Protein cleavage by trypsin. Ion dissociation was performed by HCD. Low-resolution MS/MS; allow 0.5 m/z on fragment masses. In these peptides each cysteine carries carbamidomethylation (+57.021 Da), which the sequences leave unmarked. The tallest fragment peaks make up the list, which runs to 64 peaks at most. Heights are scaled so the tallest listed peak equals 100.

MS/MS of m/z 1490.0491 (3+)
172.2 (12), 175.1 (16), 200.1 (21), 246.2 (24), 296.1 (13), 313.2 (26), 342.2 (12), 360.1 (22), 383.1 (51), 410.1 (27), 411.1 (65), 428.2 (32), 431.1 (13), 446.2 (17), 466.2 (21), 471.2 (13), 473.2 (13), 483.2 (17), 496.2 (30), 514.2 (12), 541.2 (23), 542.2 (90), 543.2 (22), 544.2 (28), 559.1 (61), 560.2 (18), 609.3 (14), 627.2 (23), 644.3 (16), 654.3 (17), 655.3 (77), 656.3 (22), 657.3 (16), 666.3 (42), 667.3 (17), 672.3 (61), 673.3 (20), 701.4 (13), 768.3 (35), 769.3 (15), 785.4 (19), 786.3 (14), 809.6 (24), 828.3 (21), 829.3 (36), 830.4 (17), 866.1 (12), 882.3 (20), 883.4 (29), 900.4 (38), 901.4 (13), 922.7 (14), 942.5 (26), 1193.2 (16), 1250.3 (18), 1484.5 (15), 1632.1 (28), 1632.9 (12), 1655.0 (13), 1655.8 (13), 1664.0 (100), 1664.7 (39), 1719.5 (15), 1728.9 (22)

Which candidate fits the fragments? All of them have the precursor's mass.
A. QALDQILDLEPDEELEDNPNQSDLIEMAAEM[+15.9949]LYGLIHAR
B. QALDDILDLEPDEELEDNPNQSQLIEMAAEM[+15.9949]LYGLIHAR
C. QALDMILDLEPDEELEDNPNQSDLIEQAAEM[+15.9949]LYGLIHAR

C
Matched b and y ions per candidate: 11 for A, 14 for B and 21 for C.

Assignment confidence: 99%
Identified fragments:
175.1 y1
200.1 b2
246.2 y2
296.1 b3-NH3
313.2 b3
383.1 y3
410.1 b4-H2O
411.1 b4-NH3
428.2 b4
496.2 y4
541.2 b5-H2O
542.2 b5-NH3
543.2 b5-NH3 isotope
559.1 b5
560.2 b5 isotope
609.3 y5
644.3 a6
654.3 b6-H2O
655.3 b6-NH3
656.3 b6-NH3 isotope
666.3 y6
667.3 y6 isotope
672.3 b6
673.3 b6 isotope
768.3 b7-NH3
769.3 b7-NH3 isotope
785.4 b7
809.6 y14^2
829.3 y7
830.4 y7 isotope
866.1 y15^2 or y23-H2O^3
882.3 b8-H2O
883.4 b8-NH3
900.4 b8
901.4 b8 isotope
922.7 y16^2
942.5 y8
1193.2 y21^2
1250.3 y22^2
1655.0 y29-H2O^2
1664.0 y29^2